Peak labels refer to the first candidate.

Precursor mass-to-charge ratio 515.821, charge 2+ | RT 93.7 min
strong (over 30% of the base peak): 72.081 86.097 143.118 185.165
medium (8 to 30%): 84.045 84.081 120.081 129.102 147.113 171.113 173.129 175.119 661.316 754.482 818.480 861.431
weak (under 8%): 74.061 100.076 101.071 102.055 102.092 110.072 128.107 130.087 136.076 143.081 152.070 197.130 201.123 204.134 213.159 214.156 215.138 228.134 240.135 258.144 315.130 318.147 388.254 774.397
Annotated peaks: {"y(1)+ +K": 147.113, "y(3)+ +LQ": 388.254, "y(7)+": 818.480, "b(2)+ +VL": 213.159, "y(1)-H2O+": 129.102, "y(1)-NH3+": 130.087, "y(2)-NH3+": 258.144, "y(7)-CH4SO+": 754.482, "a(2)+": 185.165, "int. LG-CO": 143.118, "int. LG": 171.113, "int. LGM(+15.99)": 318.147, "imm. V": 72.081, "imm. Q-NH3": 84.045, "imm. K-NH3": 84.081, "imm. L/I": 86.097, "imm. Q": 101.071}
Possible identities: {"VLGM(+15.99)ILLQK": 0.90}
Calculated monoisotopic mass: 1029.6256 Da; Explained intensity: 71%; Bonds covered: 3 of 8; Observed mass: 1029.627 Da; Order not fixed by the main ion series: V1-L2, G3-L6, L7-Q8

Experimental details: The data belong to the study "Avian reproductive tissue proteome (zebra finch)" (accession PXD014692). Source organism: Taeniopygia guttata. Protease used: trypsin. The fragmentation method was HCD, and the measurements were made on Q Exactive.